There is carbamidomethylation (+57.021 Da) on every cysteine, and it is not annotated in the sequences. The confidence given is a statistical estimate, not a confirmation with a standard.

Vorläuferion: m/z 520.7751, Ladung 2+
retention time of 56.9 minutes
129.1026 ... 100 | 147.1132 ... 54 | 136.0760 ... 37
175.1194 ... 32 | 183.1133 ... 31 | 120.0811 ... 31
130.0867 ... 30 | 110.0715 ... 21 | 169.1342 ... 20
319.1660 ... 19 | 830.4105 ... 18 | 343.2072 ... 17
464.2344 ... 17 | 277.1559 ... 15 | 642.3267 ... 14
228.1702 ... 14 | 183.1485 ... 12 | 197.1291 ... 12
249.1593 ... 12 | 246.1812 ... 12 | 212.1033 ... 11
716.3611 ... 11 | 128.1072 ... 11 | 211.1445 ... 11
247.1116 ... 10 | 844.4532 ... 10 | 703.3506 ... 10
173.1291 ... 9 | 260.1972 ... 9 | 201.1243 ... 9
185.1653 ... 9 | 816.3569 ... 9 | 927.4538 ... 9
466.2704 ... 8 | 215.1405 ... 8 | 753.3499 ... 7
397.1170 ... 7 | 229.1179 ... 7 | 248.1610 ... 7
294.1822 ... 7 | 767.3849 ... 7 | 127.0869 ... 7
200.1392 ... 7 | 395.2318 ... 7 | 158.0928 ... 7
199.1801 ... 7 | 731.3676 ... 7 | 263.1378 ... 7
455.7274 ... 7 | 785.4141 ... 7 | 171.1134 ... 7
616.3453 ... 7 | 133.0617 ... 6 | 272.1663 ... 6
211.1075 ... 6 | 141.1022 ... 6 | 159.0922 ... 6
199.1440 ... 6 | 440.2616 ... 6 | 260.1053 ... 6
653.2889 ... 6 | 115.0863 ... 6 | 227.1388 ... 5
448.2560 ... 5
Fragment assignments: y1 at 147.1132 | y2 at 248.1610 | y3 at 395.2318 | y4 at 466.2704 | y6 at 716.3611 | y7 at 830.4105 | y8 at 927.4538 | y8++ at 464.2344 | b2 at 211.1445 | y1-H2O at 129.1026 | y1-NH3 at 130.0867 | y4-H2O at 448.2560 | y8-NH3++ at 455.7274 | a2 at 183.1485 | immonium F at 120.0811 | immonium Y at 136.0760
Proposed sequence: LPNSYAFTK, probability 99%
Theoretical neutral mass: 1039.5338 Da | Share of listed intensity explained: 43% | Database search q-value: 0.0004 | Source protein: Fatty acyl-CoA reductase (A0A8R2AM76) | Species: Bombyx mori | Measured neutral mass: 1039.536 Da | Residues whose order the peaks leave open: S4-Y5

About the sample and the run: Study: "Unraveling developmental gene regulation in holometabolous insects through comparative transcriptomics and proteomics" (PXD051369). Taxonomy: Bombyx mori. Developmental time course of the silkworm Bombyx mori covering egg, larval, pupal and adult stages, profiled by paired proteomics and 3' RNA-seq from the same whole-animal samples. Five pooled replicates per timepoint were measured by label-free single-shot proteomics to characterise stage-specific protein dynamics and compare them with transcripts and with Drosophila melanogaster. Recorded for this sample: material: whole animal; time: pupa, day 3 post-pupation; stage: pupa. Proteins were subjected to digestion with trypsin. Instrument and fragmentation method: Orbitrap Exploris 480, HCD.